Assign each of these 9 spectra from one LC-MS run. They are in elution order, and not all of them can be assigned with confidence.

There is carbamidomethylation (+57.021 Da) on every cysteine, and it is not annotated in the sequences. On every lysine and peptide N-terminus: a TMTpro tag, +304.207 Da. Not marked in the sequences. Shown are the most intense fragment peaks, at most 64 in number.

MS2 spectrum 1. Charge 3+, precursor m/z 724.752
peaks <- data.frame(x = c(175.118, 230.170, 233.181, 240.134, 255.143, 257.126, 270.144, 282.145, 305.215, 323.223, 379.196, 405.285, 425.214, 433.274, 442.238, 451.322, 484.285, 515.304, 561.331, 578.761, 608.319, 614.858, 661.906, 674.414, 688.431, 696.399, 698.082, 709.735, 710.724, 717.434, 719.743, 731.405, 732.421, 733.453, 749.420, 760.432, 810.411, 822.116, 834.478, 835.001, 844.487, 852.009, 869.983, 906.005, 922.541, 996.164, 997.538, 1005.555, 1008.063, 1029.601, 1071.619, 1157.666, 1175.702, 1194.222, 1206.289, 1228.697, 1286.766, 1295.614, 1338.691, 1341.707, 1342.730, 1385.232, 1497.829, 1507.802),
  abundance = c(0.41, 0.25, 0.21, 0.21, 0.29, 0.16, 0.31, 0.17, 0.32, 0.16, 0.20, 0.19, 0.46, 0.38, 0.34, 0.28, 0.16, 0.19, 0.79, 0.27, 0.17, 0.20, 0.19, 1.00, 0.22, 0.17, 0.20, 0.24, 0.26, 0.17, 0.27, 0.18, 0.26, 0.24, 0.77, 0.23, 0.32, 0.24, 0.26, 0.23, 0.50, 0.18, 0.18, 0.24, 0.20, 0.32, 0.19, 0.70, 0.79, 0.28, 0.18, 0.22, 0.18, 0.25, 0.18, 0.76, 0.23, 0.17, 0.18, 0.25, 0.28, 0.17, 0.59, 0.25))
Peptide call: not identified

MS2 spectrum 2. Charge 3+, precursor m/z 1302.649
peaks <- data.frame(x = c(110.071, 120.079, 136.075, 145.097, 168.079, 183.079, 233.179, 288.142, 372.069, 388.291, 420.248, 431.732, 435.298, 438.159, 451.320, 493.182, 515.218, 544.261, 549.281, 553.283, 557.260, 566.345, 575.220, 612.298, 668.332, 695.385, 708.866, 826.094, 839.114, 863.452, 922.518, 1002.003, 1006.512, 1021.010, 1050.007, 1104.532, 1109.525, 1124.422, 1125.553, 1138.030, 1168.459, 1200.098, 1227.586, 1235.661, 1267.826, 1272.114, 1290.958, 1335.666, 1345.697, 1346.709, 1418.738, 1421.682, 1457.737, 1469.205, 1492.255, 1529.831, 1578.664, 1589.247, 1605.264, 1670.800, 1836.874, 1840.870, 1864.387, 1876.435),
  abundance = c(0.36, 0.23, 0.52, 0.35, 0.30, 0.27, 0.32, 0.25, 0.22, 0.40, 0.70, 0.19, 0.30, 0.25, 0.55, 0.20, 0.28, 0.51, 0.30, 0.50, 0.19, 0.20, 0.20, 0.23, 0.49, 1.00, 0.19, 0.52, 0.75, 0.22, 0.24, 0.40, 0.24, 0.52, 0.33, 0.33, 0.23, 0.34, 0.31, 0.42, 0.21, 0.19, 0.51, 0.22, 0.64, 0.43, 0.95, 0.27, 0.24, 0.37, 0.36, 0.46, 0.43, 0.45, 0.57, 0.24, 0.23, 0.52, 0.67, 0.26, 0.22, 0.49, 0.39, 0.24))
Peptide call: DEALEQNIQALEENHQTQEQESLVQEDK isolated at M+2
P(correct): 90%
Annotation: [(695.39, "y(3)"), (420.25, "b(1)"), (1605.26, "b(25)(2+)"), (451.32, "y(1)"), (1457.74, "y(22)(2+)"), (1002.00, "y(14)(2+)"), (1346.71, "b(9) M+1"), (110.07, "imm. H"), (1104.53, "b(7)"), (1050.01, "y(15)-18(2+)"), (1125.55, "b(17)-18(2+)"), (549.28, "b(2)"), (1335.67, "y(20)-17(2+)"), (1529.83, "b(11)"), (1345.70, "b(9)"), (922.52, "y(5)"), (566.35, "y(2)")]

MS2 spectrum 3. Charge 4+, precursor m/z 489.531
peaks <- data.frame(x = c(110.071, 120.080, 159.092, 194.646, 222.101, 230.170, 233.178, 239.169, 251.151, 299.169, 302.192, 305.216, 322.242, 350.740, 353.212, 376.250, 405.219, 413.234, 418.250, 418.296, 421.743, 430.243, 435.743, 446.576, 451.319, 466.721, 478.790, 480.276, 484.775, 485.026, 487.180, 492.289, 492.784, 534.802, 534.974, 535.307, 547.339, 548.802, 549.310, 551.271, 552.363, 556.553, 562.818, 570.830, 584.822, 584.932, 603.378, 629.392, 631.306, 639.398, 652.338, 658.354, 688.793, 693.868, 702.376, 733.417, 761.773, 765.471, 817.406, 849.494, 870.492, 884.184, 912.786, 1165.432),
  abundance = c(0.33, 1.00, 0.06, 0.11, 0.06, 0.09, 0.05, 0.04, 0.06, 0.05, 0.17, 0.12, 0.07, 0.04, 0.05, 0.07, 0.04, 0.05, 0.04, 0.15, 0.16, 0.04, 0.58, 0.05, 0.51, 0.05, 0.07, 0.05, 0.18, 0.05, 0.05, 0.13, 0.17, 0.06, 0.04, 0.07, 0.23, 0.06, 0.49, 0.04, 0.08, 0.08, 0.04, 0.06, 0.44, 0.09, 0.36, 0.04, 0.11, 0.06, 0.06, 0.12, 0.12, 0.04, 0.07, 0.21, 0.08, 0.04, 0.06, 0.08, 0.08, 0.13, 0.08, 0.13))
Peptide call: IEWHLNAFSTK isolated at M+1
P(correct): 99%
Annotation: [(120.08, "imm. F"), (435.74, "b(4)(2+)"), (451.32, "y(1)"), (549.31, "b(6)(2+)"), (584.82, "b(7)(2+)"), (110.07, "imm. H"), (547.34, "b(2)"), (733.42, "b(3)"), (484.78, "precursor-18(4+)"), (418.30, "b(1)"), (492.29, "b(5)(2+)"), (305.22, "cleaved tag"), (658.35, "b(8)(2+)"), (870.49, "b(4)"), (552.36, "y(2)"), (251.15, "int. HL"), (159.09, "imm. W"), (639.40, "y(3)"), (299.17, "int. LNA"), (485.03, "precursor-17(4+)"), (551.27, "int. WHLN")]

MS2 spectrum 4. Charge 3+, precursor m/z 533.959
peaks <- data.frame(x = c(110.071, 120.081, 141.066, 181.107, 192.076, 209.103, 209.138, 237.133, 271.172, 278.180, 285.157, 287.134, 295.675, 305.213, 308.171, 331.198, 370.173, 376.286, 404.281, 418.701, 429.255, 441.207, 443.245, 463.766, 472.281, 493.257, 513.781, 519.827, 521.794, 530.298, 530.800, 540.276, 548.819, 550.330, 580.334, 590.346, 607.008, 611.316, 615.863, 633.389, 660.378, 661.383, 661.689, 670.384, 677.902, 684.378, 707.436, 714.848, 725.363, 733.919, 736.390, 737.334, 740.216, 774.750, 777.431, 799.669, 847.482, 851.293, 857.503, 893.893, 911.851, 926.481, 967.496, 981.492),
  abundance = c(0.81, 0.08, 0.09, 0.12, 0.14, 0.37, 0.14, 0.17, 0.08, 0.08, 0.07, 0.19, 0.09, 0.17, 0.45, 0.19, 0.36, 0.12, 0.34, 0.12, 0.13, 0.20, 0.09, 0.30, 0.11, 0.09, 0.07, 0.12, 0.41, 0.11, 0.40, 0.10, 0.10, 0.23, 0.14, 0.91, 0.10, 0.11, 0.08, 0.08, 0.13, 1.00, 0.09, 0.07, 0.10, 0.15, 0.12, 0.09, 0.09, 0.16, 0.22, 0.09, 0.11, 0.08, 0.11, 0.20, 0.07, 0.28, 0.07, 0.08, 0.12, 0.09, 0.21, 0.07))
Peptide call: VADALTNAVAHVD
P(correct): 99%
Annotation: [(661.38, "b(4)"), (590.35, "b(3)"), (110.07, "imm. H"), (308.17, "int. VAH"), (370.17, "y(3)"), (404.28, "b(1)"), (441.21, "y(4)"), (287.13, "int. TNA"), (305.21, "cleaved tag"), (733.92, "b(12)(2+)"), (684.38, "b(11)(2+)"), (376.29, "a(1)"), (611.32, "y(6)"), (540.28, "y(5)"), (725.36, "y(7)"), (633.39, "a(4)"), (285.16, "int. NAV"), (857.50, "b(6)-18")]

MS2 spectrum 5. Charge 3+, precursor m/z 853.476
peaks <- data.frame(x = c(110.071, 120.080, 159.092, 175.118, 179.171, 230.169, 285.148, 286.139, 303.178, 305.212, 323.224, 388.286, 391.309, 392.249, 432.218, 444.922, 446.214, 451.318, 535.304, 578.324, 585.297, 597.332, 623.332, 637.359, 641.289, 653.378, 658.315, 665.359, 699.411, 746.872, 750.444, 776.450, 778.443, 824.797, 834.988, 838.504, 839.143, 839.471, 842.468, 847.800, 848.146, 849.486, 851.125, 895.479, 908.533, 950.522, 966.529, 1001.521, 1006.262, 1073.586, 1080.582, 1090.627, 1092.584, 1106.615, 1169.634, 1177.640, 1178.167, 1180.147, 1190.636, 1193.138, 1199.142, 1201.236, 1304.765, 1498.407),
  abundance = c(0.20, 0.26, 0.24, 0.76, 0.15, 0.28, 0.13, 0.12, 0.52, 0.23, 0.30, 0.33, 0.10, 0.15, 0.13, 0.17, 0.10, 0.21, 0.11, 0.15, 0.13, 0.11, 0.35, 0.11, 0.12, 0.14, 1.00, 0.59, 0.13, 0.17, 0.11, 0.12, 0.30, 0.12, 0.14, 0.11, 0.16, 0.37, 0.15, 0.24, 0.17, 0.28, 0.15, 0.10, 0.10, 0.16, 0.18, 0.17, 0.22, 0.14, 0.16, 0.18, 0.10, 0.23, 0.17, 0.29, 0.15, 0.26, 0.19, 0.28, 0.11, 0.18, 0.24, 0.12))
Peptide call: SWSLATFRTLKPEEQR isolated at M+1
P(correct): 90%
Annotation: [(658.32, "y(5)"), (175.12, "y(1)"), (665.36, "b(3)"), (303.18, "y(2)"), (778.44, "b(4)"), (849.49, "b(5)"), (120.08, "imm. F"), (159.09, "imm. W"), (1304.77, "y(8)"), (305.21, "cleaved tag"), (1090.63, "y(6)"), (950.52, "b(6)"), (392.25, "b(1)"), (578.32, "b(2)"), (1073.59, "y(6)-17"), (432.22, "y(3)"), (641.29, "y(5)-17"), (750.44, "a(4)"), (637.36, "a(3)")]

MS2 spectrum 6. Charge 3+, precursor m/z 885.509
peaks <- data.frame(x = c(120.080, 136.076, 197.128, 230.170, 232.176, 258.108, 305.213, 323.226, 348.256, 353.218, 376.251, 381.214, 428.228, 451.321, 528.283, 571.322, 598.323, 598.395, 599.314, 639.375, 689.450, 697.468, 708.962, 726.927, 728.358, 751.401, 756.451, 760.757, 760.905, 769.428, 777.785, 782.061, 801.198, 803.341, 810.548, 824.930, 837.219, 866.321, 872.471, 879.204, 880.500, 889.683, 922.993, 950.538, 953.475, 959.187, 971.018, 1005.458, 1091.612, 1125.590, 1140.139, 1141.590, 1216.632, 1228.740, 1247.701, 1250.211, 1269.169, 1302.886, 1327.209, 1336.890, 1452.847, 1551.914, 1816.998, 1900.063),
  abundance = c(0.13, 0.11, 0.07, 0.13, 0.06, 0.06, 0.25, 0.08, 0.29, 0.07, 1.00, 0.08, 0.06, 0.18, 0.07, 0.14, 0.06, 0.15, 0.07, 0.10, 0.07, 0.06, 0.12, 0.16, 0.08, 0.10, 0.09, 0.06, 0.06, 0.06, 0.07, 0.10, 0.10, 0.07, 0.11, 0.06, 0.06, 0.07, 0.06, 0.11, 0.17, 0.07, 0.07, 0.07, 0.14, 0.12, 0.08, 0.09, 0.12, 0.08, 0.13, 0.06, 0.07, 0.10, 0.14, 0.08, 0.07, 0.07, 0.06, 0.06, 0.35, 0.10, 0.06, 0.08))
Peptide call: no confident match

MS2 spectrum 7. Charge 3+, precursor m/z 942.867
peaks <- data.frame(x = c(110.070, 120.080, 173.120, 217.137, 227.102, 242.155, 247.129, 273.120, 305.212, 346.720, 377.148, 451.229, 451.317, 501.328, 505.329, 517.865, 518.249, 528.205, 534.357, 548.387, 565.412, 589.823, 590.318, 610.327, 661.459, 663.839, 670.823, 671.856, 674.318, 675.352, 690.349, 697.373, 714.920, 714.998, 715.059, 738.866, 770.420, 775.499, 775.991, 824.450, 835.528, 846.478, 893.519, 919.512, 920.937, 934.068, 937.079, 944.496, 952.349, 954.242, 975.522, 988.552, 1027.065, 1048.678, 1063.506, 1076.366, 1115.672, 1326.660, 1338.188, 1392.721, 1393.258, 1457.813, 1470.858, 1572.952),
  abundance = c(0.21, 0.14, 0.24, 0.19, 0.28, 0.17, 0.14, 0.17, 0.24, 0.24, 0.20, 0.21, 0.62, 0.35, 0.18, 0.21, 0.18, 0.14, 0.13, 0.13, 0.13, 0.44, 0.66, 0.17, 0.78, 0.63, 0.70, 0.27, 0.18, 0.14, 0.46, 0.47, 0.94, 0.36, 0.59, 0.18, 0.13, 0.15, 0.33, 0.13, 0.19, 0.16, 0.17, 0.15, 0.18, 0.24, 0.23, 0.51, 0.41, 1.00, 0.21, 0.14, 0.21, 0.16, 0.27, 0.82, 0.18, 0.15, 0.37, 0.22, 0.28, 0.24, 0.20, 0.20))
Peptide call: VTFN[+0.9840]GLNQM[+15.9949]IVIELGTNPLK
P(correct): 75%
Annotation: [(661.46, "y(3)"), (451.32, "y(1)"), (305.21, "cleaved tag"), (505.33, "b(2)"), (1326.66, "b(9)"), (775.50, "y(4)"), (919.51, "b(6)-18"), (120.08, "imm. F"), (824.45, "b(5)")]

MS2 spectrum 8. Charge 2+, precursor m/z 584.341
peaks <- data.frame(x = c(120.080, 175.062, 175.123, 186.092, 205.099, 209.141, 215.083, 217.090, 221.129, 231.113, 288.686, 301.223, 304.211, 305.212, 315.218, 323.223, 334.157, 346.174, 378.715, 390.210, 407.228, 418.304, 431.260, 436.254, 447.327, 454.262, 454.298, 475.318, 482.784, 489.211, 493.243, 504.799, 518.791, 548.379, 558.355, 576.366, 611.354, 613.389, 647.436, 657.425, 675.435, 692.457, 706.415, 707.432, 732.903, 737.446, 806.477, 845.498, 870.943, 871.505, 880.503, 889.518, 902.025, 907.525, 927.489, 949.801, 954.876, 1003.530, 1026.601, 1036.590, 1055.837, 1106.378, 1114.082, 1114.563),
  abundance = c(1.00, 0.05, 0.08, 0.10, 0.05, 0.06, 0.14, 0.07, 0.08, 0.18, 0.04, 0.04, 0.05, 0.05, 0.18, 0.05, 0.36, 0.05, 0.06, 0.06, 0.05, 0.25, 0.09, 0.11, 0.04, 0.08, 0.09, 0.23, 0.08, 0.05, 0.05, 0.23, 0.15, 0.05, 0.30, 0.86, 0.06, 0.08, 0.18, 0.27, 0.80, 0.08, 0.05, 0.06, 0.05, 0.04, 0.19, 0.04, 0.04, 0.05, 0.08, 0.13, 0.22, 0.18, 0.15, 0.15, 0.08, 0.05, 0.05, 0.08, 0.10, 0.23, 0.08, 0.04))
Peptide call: IGTVMT[-18.0106]FL
P(correct): 75%
Annotation: [(120.08, "imm. F"), (576.37, "b(3)"), (675.44, "b(4)"), (558.36, "b(3)-18"), (657.43, "b(4)-18"), (418.30, "b(1)"), (475.32, "b(2)"), (806.48, "b(5)"), (231.11, "int. T[-18.0106]F"), (647.44, "a(4)"), (215.08, "int. MT[-18.0106]"), (889.52, "b(6)"), (1036.59, "b(7)"), (305.21, "cleaved tag"), (871.51, "b(6)-18"), (493.24, "y(4)"), (548.38, "a(3)"), (447.33, "a(2)")]

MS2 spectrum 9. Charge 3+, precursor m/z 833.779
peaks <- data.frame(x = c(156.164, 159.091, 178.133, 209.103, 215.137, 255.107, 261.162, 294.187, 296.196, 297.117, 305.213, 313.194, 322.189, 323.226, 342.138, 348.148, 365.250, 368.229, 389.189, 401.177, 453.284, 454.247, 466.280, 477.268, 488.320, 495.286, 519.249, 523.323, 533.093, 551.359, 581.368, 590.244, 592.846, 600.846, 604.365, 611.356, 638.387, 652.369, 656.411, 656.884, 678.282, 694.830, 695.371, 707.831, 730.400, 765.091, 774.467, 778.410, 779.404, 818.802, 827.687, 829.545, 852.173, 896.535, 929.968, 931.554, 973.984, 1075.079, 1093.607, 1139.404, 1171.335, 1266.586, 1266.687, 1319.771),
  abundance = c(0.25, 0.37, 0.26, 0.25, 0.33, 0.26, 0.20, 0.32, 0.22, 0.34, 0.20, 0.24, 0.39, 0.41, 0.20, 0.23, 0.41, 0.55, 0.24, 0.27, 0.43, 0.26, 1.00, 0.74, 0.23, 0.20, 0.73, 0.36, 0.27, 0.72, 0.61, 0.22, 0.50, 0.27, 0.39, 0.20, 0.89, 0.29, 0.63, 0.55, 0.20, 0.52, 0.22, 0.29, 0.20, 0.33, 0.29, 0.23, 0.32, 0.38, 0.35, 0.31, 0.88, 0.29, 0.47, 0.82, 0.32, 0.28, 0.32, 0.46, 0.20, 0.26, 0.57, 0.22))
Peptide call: FVSPLTLVADEGWFITENR isolated at M+1
P(correct): 60%
Annotation: [(638.39, "b(3)"), (931.55, "b(6)-18"), (519.25, "y(4)"), (551.36, "b(2)"), (159.09, "imm. W"), (779.40, "y(6)"), (401.18, "y(3)-17"), (1266.59, "y(10)")]

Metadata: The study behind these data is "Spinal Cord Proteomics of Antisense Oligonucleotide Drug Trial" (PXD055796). Sample species: Homo sapiens. Recorded for this sample: run type: fraction series; material: spinal cord tissue; extract: high-pH reversed-phase peptide fraction; fraction: 25. The peptides result from digestion with trypsin. How were the spectra acquired? On Orbitrap Astral, using HCD.